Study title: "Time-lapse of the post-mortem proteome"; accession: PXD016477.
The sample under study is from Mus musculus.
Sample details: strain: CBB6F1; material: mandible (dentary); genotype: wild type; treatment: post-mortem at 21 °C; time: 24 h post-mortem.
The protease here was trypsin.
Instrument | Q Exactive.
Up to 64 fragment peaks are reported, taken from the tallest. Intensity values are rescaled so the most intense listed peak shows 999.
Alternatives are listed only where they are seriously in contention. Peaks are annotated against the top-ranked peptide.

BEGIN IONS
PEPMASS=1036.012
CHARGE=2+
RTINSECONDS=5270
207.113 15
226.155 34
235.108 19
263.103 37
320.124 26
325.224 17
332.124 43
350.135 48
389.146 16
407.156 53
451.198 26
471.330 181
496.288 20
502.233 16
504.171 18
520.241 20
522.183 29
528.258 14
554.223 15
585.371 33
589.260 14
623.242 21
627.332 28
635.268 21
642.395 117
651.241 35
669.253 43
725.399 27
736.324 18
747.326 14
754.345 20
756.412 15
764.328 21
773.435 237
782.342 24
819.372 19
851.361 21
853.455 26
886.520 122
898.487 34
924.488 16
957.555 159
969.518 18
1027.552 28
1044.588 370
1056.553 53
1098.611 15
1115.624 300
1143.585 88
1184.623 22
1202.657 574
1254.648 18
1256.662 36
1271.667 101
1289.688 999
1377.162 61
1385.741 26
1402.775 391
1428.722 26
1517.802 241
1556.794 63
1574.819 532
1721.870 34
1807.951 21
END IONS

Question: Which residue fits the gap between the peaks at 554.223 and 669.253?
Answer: Measured gap 115.030 versus residue mass 115.027: a match to aspartate (D).

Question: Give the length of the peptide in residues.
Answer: A total of 20 residues.

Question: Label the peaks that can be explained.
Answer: 226.155 internal PK | 235.108 a2 | 263.103 b2 | 320.124 internal FGD | 325.224 internal PKV | 332.124 b3-H2O | 350.135 b3 | 407.156 internal DSFG | 471.330 y4 | 554.223 b5 | 585.371 y5 | 642.395 y6 | 651.241 b6-H2O | 669.253 b6 | 754.345 a7 | 756.412 y7-NH3 | 764.328 b7-H2O | 773.435 y7 | 782.342 b7 | 851.361 b8-H2O | 886.520 y8 | 957.555 y9 | 1027.552 y10-NH3 | 1044.588 y10 | 1115.624 y11 | 1202.657 y12 | 1289.688 y13 | 1385.741 y14-NH3 | 1402.775 y14 | 1517.802 y15 | 1574.819 y16

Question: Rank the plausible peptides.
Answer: {"FDSFGDLSSASAIMGNPKVK": "very strong, 99%"}